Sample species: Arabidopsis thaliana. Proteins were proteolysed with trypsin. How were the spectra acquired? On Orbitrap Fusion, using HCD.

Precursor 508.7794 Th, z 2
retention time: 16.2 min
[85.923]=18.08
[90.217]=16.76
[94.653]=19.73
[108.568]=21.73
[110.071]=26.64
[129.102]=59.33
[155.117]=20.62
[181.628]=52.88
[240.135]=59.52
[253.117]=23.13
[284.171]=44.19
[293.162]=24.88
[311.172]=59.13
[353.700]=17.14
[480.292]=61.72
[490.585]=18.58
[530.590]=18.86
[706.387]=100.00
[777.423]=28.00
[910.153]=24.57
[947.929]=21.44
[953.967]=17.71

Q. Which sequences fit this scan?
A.
1. [Gln->pyro-Glu]-QKAPEPVHK (confidence 0.99)

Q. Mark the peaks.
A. [(284.17, "y2+"), (480.29, "y4+"), (706.39, "y6+"), (353.70, "y6++"), (777.42, "y7+"), (240.14, "b2+"), (311.17, "b3+"), (129.10, "y1-H2O+"), (293.16, "b3-H2O+"), (110.07, "imm H")]

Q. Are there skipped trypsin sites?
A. 1, located after K2.

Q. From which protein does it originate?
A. Eukaryotic translation initiation factor 3 subunit B (TIF3B1, Q9C5Z1), residues 198 to 206 (shared; other genes: 1).